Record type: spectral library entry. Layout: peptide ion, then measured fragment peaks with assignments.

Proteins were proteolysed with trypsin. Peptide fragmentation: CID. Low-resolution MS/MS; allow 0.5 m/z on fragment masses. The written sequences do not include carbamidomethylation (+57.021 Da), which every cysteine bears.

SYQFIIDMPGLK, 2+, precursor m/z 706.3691
272.0; I=345
414.1; I=367 = y4
526.0; I=195 = b4
527.0; I=180
545.2; I=285 = y5
546.2; I=148
572.8; I=154
581.2; I=540 = y10^2+
582.1; I=147
583.1; I=516
584.1; I=255
615.0; I=250
619.0; I=250
621.0; I=240 = b5-H2O
621.9; I=240
629.3; I=153
638.9; I=625 = b5
640.0; I=205 = b5 isotope
642.2; I=151
643.2; I=167
654.2; I=193
656.6; I=153
660.0; I=552 = y6
661.1; I=261 = y6 isotope
662.2; I=259
673.3; I=237
674.6; I=299
675.6; I=191
679.6; I=185
682.7; I=158
684.9; I=234
687.9; I=268
688.9; I=299
689.9; I=237
691.4; I=208
693.8; I=286
694.6; I=338
695.7; I=195
696.9; I=289
697.8; I=323
698.8; I=162
752.1; I=430 = b6
773.2; I=661 = y7
774.1; I=352 = y7 isotope
775.1; I=200
790.3; I=352
791.4; I=172
798.4; I=158
830.2; I=587
831.0; I=263
848.1; I=372
862.4; I=157
867.0; I=155 = b7
886.2; I=294 = y8
887.1; I=315
927.9; I=1000
928.7; I=487
946.0; I=262
985.1; I=166
985.9; I=281
998.2; I=243 = b8
999.1; I=212
1034.3; I=244
1141.1; I=173
Certainty: 99%